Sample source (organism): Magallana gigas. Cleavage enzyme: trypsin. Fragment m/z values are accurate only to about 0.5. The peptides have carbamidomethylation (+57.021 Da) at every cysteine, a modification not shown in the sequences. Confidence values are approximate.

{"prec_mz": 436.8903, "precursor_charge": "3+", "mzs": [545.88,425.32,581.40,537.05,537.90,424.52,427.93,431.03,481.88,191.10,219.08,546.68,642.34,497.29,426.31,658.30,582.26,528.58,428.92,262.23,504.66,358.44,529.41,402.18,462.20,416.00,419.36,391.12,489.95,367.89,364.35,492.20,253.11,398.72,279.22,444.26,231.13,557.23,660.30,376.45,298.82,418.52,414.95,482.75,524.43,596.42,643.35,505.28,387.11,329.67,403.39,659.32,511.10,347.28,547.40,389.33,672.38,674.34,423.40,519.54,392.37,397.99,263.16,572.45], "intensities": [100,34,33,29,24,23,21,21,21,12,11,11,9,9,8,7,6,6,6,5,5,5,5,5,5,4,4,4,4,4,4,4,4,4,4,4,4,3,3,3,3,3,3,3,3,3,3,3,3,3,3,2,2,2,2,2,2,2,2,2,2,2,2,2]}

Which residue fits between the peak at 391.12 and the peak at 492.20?
The two peaks differ by 101.08; this matches threonine (T), residue mass 101.05.

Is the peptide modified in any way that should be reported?
No modification to report.

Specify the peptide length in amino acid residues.
It has 11 residues.

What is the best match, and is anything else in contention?
FAQDINKTESR, probability 99%

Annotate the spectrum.
y2+ (262.23), y3+ (391.12), y4+ (492.20), y7++ (424.52), y8++ (481.88), y9++ (545.88), y10++ (581.40), b2+ (219.08), b3+ (347.28), b4+ (462.20), a2+ (191.10), parent-H2O+++ (431.03)

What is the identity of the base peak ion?
m/z 545.88 is y9++: the last 9 residues (QDINKTESR), charge 2+.

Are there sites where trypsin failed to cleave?
1, located after K7.